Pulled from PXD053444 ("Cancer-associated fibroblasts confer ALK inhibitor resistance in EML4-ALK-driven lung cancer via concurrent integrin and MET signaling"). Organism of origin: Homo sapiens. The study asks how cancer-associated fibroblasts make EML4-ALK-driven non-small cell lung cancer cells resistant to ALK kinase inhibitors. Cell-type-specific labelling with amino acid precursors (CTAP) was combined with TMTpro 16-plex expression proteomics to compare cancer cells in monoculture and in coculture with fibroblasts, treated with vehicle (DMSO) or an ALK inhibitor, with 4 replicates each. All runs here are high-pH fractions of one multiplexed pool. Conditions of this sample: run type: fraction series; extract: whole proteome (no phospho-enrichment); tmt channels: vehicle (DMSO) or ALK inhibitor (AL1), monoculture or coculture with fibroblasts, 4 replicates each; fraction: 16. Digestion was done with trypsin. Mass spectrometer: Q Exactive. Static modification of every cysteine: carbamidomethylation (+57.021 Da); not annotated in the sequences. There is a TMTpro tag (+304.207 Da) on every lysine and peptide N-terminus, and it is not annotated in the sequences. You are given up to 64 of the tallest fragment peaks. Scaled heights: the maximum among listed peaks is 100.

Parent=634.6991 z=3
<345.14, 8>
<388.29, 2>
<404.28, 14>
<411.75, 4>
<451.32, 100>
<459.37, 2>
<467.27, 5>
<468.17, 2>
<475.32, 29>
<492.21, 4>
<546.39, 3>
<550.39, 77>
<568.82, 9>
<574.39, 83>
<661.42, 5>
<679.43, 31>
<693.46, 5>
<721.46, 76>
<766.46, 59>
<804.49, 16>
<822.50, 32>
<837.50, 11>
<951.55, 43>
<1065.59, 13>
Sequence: VAVFTENASEVK - 0.99
PTMs: only the fixed ones; Monoisotopic mass: 1901.0755 Da; Intensity explained: 97%; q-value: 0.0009; Taxon: Homo sapiens
Annotation: 451.32 = y1, 574.39 = b3, 550.39 = y2, 721.46 = b4, 766.46 = y4, 951.55 = b6, 822.50 = b5, 679.43 = y3, 475.32 = b2, 804.49 = b5-H2O, 404.28 = b1, 1065.59 = b7, 837.50 = y5, 345.14 = internal-TEN, 467.27 = y6-H2O(2+), 693.46 = a4, 661.42 = y3-H2O, 492.21 = internal-FTEN, 546.39 = a3